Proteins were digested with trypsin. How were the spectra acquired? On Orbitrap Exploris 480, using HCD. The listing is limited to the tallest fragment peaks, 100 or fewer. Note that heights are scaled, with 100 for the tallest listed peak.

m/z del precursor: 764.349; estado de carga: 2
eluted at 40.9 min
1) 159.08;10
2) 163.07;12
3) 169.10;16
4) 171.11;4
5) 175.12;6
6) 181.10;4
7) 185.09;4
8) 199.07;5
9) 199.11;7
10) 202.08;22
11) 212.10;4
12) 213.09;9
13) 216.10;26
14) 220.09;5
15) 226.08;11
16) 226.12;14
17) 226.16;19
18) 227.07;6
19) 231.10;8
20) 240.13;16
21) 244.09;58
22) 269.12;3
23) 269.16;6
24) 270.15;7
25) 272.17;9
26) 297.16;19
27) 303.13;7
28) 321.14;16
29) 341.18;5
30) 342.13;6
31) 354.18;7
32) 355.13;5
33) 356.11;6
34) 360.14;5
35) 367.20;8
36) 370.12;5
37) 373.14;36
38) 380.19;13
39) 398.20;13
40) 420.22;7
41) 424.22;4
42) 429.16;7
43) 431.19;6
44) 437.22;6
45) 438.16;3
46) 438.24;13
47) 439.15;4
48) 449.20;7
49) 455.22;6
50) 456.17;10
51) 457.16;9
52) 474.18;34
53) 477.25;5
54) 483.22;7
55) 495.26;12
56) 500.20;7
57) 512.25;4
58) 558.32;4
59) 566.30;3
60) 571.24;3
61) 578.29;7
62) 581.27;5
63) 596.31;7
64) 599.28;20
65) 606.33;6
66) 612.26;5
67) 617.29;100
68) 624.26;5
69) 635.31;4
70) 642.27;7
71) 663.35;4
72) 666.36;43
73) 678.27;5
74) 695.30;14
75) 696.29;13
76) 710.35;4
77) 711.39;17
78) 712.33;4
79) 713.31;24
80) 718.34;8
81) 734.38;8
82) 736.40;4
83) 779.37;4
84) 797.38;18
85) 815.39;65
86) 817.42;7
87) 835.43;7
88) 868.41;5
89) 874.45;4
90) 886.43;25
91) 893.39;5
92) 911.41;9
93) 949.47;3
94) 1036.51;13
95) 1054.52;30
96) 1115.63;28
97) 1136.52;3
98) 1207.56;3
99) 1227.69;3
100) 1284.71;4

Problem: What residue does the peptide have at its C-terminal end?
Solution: S, serine.

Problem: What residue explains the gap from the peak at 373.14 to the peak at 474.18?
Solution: A difference of 101.04 is observed; it matches threonine (T), residue mass 101.05.

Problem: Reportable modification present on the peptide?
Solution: The answer is no.

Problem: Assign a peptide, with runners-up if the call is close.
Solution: NEETPAAPTPAGATGGS (confidence 0.99)

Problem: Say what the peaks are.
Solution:
internal-TG 159.08
y(2) 163.07
internal-PA 169.10
internal-TP-CO 171.11
internal-TP-H2O 181.10
internal-TP 199.11
y(3)-H2O 202.08
internal-ET-H2O 213.09
a(2) 216.10
y(3) 220.09
b(2)-H2O 226.08
internal-PAG 226.12
b(2)-NH3 227.07
internal-ET 231.10
internal-PAA 240.13
b(2) 244.09
internal-TPA 270.15
internal-PAGA 297.16
y(4)-H2O 303.13
y(4) 321.14
internal-TPAA 341.18
internal-EET-H2O 342.13
b(3)-H2O 355.13
b(3)-NH3 356.11
internal-EET 360.14
internal-APTP 367.20
b(3) 373.14
internal-PAGAT 398.20
internal-PTPAG 424.22
y(6)-H2O 431.19
internal-PAAPT 438.24
y(6) 449.20
internal-PAGATG 455.22
b(4)-H2O 456.17
b(4)-NH3 457.16
b(4) 474.18
internal-PTPAGA 495.26
b(5) 571.24
y(8)-H2O 599.28
y(8) 617.29
b(6)-H2O 624.26
b(6) 642.27
b(7)-H2O 695.30
b(7)-NH3 696.29
b(7) 713.31
y(9) 718.34
y(10)-H2O 797.38
y(10) 815.39
y(11)-H2O 868.41
y(11) 886.43
b(9) 911.41
y(13)-H2O 1036.51
y(13) 1054.52
b(12) 1136.52
b(13) 1207.56

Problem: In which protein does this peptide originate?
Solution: Mitochondrial antiviral-signaling protein (MAVS, Q7Z434), residues 385 to 401.

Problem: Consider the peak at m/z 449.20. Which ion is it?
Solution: m/z 449.20: y(6), the last 6 residues (GATGGS), charge 1+.